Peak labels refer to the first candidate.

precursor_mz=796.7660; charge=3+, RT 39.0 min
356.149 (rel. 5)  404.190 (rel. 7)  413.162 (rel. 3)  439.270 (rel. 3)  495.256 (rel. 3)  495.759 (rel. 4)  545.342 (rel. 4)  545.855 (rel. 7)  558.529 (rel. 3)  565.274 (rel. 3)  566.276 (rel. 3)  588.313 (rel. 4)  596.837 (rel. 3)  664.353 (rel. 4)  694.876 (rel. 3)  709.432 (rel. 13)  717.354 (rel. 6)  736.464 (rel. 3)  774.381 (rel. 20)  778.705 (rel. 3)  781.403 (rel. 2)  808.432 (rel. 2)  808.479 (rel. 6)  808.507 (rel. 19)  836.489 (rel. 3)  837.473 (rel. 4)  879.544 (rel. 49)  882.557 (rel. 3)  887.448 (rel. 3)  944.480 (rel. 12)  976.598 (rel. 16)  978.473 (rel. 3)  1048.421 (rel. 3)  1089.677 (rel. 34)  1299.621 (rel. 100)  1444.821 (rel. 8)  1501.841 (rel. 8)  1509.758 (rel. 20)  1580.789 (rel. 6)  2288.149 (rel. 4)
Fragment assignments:
404.190 → y3 +NDR
588.313 → y5 +AI
717.354 → y6 +E
774.381 → y7 +G
944.480 → y9 +GL
1299.621 → y12 +PEE
1509.758 → y14 +PI
1580.789 → y15 +A
709.432 → b7
808.507 → b8 +V
879.544 → b9 +A
976.598 → b10 +P
1089.677 → b11 +I
545.342 → b11(2+)
1444.821 → b14 +PEE
1501.841 → b15 +G
356.149 → int. PEE
Assignment: IRPSAIAVAPIPEEGLGEAINDR
Confidence: high
Modified residues: none
Calculated monoisotopic mass: 2387.2809 Da
Precursor mass error: -2.0 ppm
Backbone bonds with an ion: 11 of 22
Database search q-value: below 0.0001
Protein: Threonylcarbamoyl-AMP synthase (CCNA_03501, A0A0H3CDG1)
Residues: 294-316
Stretches of unproven order: I1-A7, P12-E14, A19-I20, N21-R23

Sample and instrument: Origin (species): Caulobacter vibrioides NA1000. Conditions of this sample: strain: NA1000; material: whole cells. Cleaved with trypsin. These spectra were measured on timsTOF Pro.